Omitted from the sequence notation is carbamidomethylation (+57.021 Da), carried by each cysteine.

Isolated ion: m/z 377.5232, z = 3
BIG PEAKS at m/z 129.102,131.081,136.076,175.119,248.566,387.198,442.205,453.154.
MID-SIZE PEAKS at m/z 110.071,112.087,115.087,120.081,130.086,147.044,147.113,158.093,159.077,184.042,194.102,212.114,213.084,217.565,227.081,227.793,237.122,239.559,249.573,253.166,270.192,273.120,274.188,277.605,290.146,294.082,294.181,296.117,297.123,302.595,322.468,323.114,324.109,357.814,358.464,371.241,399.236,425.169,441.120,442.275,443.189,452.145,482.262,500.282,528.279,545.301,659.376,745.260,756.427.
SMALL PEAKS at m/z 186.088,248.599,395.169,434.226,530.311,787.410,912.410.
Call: SAANEQHVFK
ID confidence: 99%
Calculated mass: 1129.5516 Da
Neutral mass: 1129.548 Da
Order not fixed by the main ion series: S1-A2, A3-N4, E5-Q6, H7-V8
Ion assignments:
  131.081 a2
  129.102 y1-H2O
  120.081 imm. F
  159.077 b2
  110.071 imm. H
  130.086 y1-NH3
  294.181 y2
  147.113 y1
  787.410 y6
  530.311 y4

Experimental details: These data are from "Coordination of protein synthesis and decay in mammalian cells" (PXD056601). Biological source: Mus musculus. The peptides result from digestion with trypsin. Fragmentation: HCD; instrument: Orbitrap Exploris 480.